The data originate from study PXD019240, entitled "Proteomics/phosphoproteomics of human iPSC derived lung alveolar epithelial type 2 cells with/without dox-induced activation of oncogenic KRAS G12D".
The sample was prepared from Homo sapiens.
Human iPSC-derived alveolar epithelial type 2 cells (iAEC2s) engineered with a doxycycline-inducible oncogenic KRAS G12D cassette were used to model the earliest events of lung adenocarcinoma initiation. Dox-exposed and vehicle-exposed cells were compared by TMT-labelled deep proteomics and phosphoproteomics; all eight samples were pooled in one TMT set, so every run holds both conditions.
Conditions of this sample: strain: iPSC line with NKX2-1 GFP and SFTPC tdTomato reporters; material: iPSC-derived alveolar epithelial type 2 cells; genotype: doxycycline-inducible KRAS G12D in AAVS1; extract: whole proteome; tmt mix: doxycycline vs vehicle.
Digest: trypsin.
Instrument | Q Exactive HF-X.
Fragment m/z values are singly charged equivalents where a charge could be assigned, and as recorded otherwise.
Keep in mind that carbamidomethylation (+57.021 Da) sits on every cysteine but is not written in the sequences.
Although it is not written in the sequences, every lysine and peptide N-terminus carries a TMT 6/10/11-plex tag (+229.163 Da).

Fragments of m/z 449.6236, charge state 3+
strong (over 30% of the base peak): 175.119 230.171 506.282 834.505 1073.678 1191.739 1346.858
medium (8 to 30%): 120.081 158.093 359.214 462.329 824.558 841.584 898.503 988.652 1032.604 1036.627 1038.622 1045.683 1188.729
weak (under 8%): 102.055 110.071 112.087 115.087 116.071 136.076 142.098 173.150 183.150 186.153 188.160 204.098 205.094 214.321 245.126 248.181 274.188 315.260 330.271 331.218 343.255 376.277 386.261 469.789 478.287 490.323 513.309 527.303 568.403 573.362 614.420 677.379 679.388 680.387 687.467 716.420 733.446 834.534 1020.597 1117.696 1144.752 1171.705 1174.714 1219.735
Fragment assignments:
m/z 175.12: y1 +R
m/z 274.19: y2 +V
m/z 841.58: y5 +PLK
m/z 988.65: y6 +F
m/z 359.21: b1 +E
m/z 506.28: b2 +F
m/z 716.42: b4 +PL
m/z 1073.68: b5 +K
m/z 158.09: y1-NH3
m/z 614.42: y3-NH3
m/z 824.56: y5-NH3
m/z 331.22: a1
m/z 478.29: a2
m/z 1045.68: a5
m/z 1346.86: precursor
m/z 568.40: internal PLK
m/z 102.06: imm(E)
m/z 112.09: imm(R-NH3)
m/z 120.08: imm(F)
m/z 230.17: whole tag
Sequence: EFPLKVR, probable
PTMs: only the fixed ones
Elemental formula: C58[13C]8H109N13[15N]2O14
Theoretical neutral mass: 1345.8488 Da
Mass error: +0.2 ppm
Cleavages seen: 5 of 6
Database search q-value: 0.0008
From protein: Ubiquitin domain-containing protein 1 (UBTD1, Q9HAC8)
Measured neutral mass: 1345.849 Da